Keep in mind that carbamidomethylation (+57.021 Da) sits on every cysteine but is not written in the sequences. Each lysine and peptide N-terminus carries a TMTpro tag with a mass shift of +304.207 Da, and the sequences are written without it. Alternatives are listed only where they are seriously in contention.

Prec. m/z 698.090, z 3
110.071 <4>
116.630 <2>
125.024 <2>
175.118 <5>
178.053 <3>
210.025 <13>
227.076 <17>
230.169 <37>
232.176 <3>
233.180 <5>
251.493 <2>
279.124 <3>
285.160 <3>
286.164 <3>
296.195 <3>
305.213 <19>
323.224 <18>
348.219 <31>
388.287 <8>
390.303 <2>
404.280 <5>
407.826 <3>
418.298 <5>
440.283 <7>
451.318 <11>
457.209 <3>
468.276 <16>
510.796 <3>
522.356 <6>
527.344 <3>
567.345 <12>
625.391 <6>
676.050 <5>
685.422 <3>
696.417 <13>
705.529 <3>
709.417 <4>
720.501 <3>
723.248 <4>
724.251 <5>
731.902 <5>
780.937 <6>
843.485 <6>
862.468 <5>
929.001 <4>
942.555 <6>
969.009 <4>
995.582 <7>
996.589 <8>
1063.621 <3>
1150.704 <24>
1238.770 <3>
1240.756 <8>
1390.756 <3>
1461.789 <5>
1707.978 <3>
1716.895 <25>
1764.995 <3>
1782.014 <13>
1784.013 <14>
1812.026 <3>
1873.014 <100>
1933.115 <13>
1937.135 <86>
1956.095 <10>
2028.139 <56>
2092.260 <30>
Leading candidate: LKQGDVFSSAK, probable
Calculated mass: 2091.2510 Da
Bond coverage: 6 of 10
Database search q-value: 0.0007
Neutral mass: 2091.248 Da
Explained peaks: 296.195 (y3-H2O++) | 305.213 (cleaved tag) | 390.303 (a1) | 418.298 (b1) | 451.318 (y1) | 522.356 (y2) | 567.345 (b5-NH3++) | 625.391 (b6++) | 696.417 (y4) | 843.485 (y5) | 942.555 (y6) | 1150.704 (b5) | 2092.260 (precursor)

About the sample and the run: Proteins were subjected to digestion with trypsin. Mass spectrometer: Orbitrap Exploris 480. Fragment peaks have been charge-reduced to 1+ wherever their charge could be determined.